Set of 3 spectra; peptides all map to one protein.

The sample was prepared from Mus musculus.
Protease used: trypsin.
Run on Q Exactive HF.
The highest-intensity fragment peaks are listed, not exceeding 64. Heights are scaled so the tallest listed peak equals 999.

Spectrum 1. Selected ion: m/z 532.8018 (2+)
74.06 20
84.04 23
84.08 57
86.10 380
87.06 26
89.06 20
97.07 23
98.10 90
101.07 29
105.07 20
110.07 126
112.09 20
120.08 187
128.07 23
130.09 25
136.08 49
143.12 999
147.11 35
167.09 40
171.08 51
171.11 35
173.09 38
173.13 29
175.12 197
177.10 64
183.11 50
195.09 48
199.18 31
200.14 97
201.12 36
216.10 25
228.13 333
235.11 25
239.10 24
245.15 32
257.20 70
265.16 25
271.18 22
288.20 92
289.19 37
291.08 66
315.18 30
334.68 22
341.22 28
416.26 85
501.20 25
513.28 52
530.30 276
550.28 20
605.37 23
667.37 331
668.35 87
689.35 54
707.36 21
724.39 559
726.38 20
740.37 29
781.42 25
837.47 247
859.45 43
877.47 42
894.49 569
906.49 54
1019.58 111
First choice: (+57.02)-LGLGHNQIR
Reliability: 0.90
Assignments:
| m/z | ion |
|---|---|
| 84.04 | immonium Q-NH3 |
| 86.10 | immonium L/I |
| 87.06 | immonium N |
| 101.07 | immonium Q |
| 110.07 | immonium H |
| 112.09 | immonium R-NH3 |
| 143.12 | a1 |
| 167.09 | int GH-CO |
| 171.11 | b1 |
| 175.12 | y1 |
| 195.09 | int GH |
| 200.14 | a2 |
| 228.13 | b2 |
| 271.18 | y2-NH3 |
| 288.20 | y2 |
| 341.22 | b3 |
| 416.26 | y3 |
| 513.28 | y4-NH3 |
| 530.30 | y4 |
| 667.37 | y5 |
| 707.36 | y6-NH3 |
| 724.39 | y6 |
| 837.47 | y7 |
| 877.47 | y8-NH3 |
| 894.49 | y8 |

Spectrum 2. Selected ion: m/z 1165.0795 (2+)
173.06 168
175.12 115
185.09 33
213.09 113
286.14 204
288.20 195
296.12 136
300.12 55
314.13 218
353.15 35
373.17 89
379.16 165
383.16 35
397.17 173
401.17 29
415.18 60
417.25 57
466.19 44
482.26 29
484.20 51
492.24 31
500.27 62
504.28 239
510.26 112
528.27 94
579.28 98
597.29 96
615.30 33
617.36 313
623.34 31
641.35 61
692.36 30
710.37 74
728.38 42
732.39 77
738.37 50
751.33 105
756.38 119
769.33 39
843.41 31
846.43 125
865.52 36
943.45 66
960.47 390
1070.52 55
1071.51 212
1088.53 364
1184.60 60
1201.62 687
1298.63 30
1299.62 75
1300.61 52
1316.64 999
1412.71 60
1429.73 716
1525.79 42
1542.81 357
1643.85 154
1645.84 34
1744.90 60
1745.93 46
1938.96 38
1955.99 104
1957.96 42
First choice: (+43.01)-EISPDTTLLDLQNNDISELR
Reliability: 0.90
Assignments:
| m/z | ion |
|---|---|
| 173.06 | b1 |
| 175.12 | y1 |
| 185.09 | int SP |
| 213.09 | int PD |
| 286.14 | b2 |
| 288.20 | y2 |
| 296.12 | int PDT-H2O |
| 300.12 | int SPD |
| 314.13 | int PDT |
| 373.17 | b3 |
| 401.17 | int SPDT |
| 415.18 | int PDTT |
| 417.25 | y3 |
| 504.28 | y4 |
| 528.27 | int PDTTL |
| 617.36 | y5 |
| 641.35 | int PDTTLL |
| 732.39 | y6 |
| 769.33 | b7-H2O |
| 846.43 | y7 |
| 943.45 | y8-NH3 |
| 960.47 | y8 |
| 1070.52 | y9-H2O |
| 1071.51 | y9-NH3 |
| 1088.53 | y9 |
| 1184.60 | y10-NH3 |
| 1201.62 | y10 |
| 1298.63 | y11-H2O |
| 1299.62 | y11-NH3 |
| 1316.64 | y11 |
| 1412.71 | y12-NH3 |
| 1429.73 | y12 |
| 1525.79 | y13-NH3 |
| 1542.81 | y13 |
| 1643.85 | y14 |
| 1744.90 | y15 |
| 1938.96 | y17-H2O |

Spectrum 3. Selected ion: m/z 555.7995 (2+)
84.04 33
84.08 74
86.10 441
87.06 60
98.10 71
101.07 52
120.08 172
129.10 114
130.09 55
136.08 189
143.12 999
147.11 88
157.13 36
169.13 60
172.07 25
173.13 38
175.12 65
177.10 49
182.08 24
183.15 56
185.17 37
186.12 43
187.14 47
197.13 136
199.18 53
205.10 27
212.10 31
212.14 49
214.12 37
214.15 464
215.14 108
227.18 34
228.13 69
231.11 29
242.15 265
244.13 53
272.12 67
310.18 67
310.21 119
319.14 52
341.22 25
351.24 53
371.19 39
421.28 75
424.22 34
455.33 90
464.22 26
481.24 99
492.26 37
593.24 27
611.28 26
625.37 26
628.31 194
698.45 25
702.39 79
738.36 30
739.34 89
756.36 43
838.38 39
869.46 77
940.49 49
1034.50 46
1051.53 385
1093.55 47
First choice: (+57.02)-LAIQFGNYK
Reliability: 0.90
Assignments:
| m/z | ion |
|---|---|
| 84.04 | immonium Q-NH3 |
| 84.08 | immonium K-NH3 |
| 86.10 | immonium L/I |
| 87.06 | immonium N |
| 101.07 | immonium Q |
| 120.08 | immonium F |
| 129.10 | y1-H2O |
| 130.09 | y1-NH3 |
| 136.08 | immonium Y |
| 143.12 | a1 |
| 147.11 | y1 |
| 172.07 | int GN |
| 177.10 | int FG-CO |
| 205.10 | int FG |
| 214.15 | a2 |
| 242.15 | b2 |
| 310.18 | y2 |
| 319.14 | int FGN |
| 424.22 | y3 |
| 464.22 | y4-NH3 |
| 481.24 | y4 |
| 611.28 | y5-NH3 |
| 628.31 | y5 |
| 739.34 | y6-NH3 |
| 869.46 | y7 |
| 940.49 | y8 |

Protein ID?
Biglycan (Bgn, P28653).

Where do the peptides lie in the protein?
EISPDTTLLDLQNNDISELR (88-107), LGLGHNQIR (259-267), LAIQFGNYK (360-368).

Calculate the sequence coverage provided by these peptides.
10% of the protein: 38 of 369 residues.